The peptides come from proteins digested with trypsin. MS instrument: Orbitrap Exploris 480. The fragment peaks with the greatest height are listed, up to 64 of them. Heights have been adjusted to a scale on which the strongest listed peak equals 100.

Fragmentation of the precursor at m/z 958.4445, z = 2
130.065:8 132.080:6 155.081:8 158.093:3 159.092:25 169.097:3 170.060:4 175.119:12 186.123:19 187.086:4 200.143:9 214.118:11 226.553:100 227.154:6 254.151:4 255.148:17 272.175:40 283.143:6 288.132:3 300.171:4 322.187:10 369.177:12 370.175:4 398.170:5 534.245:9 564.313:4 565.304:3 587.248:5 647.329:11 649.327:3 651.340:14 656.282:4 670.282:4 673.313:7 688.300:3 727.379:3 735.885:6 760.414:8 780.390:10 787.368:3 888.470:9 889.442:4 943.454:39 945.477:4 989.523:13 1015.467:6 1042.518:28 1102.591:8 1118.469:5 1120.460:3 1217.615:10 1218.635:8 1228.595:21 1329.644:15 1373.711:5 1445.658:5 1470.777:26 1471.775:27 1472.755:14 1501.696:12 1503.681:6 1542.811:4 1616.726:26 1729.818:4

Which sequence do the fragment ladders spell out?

Since the precursor at m/z 958.4445 has charge 2+, its neutral mass is 1914.874 Da.

y ions: C-terminus first, starting mass water plus a proton (19.018):
y1 175.119: +156.101 = R
y2 322.187: +147.068 = F
y4 564.313: +242.126 = a gap (could be E + L/I, or K + N, in either order)
y5 651.340: +87.027 = S
y6 780.390: +129.050 = E
y7 943.454: +163.064 = Y
y8 1042.518: +99.064 = V
y9 1228.595: +186.077 = W
y10 1329.644: +101.049 = T
y12 1501.696: +172.052 = a gap (could be D + G, in either order)
y13 1616.726: +115.030 = D
y14 1729.818: +113.092 = L/I
Last y ion to MH+: 186.06 = W

b series, read from the N-terminus, starting from a proton (1.007):
b2 300.171: +299.164 = a gap (could be L/I + W, in either order)
b 587.248: +287.077 = a gap (residues unknown)
b 688.300: +101.052 = T

Reading, N- to C-terminus: WLD{172.052}TWVYES{242.126}FR (unresolved stretches are given as masses). Any L could be I.

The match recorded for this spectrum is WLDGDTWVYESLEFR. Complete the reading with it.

172.052 Da is GD, whose residues add up to 172.048.
242.126 Da is LE, whose residues add up to 242.127.
Peptide mass: 1914.879 Da (calculated).

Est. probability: 0.99
Fragment annotation:
mz,ion
272.175,a2
943.454,y7
1042.518,y8
1616.726,y13
159.092,immonium W
1228.595,y9
1329.644,y10
651.340,y5
175.119,y1
1501.696,y12
322.187,y2
780.390,y6
587.248,b5
670.282,b6-H2O
300.171,b2
564.313,y4
1729.818,y14
688.300,b6
158.093,y1-NH3